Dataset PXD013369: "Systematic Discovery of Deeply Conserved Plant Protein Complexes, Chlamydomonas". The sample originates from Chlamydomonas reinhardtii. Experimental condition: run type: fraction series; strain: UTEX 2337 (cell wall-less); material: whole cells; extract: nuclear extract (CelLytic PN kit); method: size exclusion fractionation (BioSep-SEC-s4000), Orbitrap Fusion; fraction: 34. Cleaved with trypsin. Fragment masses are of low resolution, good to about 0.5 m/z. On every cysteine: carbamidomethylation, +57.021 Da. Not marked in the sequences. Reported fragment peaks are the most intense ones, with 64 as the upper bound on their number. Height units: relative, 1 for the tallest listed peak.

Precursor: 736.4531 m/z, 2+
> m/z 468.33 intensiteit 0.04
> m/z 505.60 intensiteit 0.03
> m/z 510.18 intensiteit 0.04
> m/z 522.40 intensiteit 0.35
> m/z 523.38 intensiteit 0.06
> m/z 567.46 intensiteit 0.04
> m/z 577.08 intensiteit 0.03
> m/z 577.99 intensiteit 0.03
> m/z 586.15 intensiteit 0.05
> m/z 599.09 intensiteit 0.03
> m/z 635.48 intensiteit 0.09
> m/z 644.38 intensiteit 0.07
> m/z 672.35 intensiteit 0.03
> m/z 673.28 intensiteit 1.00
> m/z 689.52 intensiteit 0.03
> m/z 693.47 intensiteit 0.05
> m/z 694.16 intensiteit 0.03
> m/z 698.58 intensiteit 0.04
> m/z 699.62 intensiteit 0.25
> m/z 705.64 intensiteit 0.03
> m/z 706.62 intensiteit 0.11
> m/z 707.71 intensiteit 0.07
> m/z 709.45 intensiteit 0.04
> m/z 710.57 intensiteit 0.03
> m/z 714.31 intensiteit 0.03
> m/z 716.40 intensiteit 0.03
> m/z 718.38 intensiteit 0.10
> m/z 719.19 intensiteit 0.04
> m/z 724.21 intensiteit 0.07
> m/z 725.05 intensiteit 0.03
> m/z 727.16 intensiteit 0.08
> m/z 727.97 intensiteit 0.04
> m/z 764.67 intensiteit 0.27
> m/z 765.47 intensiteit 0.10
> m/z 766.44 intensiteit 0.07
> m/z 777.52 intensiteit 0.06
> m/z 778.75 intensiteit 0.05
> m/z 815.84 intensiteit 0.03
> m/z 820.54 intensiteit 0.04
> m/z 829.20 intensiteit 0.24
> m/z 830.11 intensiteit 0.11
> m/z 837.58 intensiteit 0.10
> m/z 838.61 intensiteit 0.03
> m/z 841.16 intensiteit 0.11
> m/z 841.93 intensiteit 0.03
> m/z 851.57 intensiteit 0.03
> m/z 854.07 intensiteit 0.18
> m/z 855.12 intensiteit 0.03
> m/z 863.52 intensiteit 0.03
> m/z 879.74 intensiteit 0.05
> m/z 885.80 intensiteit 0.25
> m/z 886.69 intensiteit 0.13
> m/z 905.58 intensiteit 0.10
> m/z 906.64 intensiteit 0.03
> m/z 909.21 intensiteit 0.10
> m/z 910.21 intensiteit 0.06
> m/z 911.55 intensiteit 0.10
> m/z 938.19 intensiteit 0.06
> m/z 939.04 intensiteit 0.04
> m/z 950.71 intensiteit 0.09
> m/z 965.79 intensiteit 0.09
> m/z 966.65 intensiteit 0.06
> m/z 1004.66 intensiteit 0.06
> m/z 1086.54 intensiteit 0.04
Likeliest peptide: AAVLLVQAALPHLR
Est. probability: 0.90
Modified residues: none | Theoretical neutral mass: 1470.9035 Da | Matched intensity: 21% | Observed mass: 1470.892 Da | Order taken from the database: A1-L5, P11-R14
Annotated peaks: 522.40 y4, 706.62 y6, 905.58 y8, 837.58 b9, 635.48 y5, 950.71 b10, 1004.66 y9, 523.38 y4 isotope, 777.52 y7, 468.33 b5, 820.54 b9-NH3, 567.46 b6, 906.64 y8 isotope, 838.61 b9 isotope, 689.52 y6-NH3